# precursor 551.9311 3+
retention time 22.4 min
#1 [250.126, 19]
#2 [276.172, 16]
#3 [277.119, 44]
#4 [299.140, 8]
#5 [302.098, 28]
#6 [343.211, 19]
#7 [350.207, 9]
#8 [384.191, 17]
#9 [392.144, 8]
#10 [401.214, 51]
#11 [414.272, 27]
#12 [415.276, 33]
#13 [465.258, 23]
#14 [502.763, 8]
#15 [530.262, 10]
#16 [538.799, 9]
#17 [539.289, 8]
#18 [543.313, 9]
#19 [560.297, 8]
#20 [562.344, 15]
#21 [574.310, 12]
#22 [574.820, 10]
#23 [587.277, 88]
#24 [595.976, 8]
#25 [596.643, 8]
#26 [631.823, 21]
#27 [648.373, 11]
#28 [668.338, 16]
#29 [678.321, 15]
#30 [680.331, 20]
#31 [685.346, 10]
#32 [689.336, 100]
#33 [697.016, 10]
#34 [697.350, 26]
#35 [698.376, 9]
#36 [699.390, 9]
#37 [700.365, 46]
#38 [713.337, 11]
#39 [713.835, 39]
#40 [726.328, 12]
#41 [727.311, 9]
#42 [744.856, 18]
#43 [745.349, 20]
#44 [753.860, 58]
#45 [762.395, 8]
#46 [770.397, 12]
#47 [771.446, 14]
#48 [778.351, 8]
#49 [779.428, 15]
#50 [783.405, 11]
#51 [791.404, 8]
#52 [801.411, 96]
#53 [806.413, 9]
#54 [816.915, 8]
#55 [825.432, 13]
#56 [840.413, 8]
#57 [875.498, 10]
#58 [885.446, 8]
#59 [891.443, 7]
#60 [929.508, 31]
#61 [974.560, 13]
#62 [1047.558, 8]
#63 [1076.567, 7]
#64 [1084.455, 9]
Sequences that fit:
1. FEDDAFKTLGEPER: almost certain
Mods: none
Molecular formula: C73H108N18O26
Precursor error: +2.0 ppm
Bonds covered: 11 of 13
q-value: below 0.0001
Neutral mass: 1652.771 Da
Stretches of unproven order: P12-R14
Fragment matches:
#1 [250.126, 19] n/a
#2 [276.172, 16] internal FK
#3 [277.119, 44] b2
#4 [299.140, 8] n/a
#5 [302.098, 28] internal DDA
#6 [343.211, 19] n/a
#7 [350.207, 9] n/a
#8 [384.191, 17] y3-NH3
#9 [392.144, 8] b3
#10 [401.214, 51] y3
#11 [414.272, 27] n/a
#12 [415.276, 33] n/a
#13 [465.258, 23] y8++
#14 [502.763, 8] n/a
#15 [530.262, 10] y4
#16 [538.799, 9] y9++
#17 [539.289, 8] n/a
#18 [543.313, 9] n/a
#19 [560.297, 8] n/a
#20 [562.344, 15] n/a
#21 [574.310, 12] y10++
#22 [574.820, 10] n/a
#23 [587.277, 88] y5
#24 [595.976, 8] n/a
#25 [596.643, 8] n/a
#26 [631.823, 21] y11++
#27 [648.373, 11] n/a
#28 [668.338, 16] n/a
#29 [678.321, 15] n/a
#30 [680.331, 20] y12-H2O++
#31 [685.346, 10] n/a
#32 [689.336, 100] y12++
#33 [697.016, 10] n/a
#34 [697.350, 26] n/a
#35 [698.376, 9] n/a
#36 [699.390, 9] n/a
#37 [700.365, 46] y6
#38 [713.337, 11] n/a
#39 [713.835, 39] n/a
#40 [726.328, 12] n/a
#41 [727.311, 9] n/a
#42 [744.856, 18] y13-H2O++
#43 [745.349, 20] y13-NH3++
#44 [753.860, 58] y13++
#45 [762.395, 8] n/a
#46 [770.397, 12] n/a
#47 [771.446, 14] n/a
#48 [778.351, 8] n/a
#49 [779.428, 15] n/a
#50 [783.405, 11] y7-H2O
#51 [791.404, 8] n/a
#52 [801.411, 96] y7
#53 [806.413, 9] n/a
#54 [816.915, 8] n/a
#55 [825.432, 13] n/a
#56 [840.413, 8] n/a
#57 [875.498, 10] n/a
#58 [885.446, 8] n/a
#59 [891.443, 7] n/a
#60 [929.508, 31] y8
#61 [974.560, 13] n/a
#62 [1047.558, 8] n/a
#63 [1076.567, 7] y9
#64 [1084.455, 9] n/a

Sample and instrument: In terms of species, the sample is from Myxococcus xanthus DK 1622. The digesting enzyme was trypsin. Instrument: Orbitrap Exploris 480, HCD.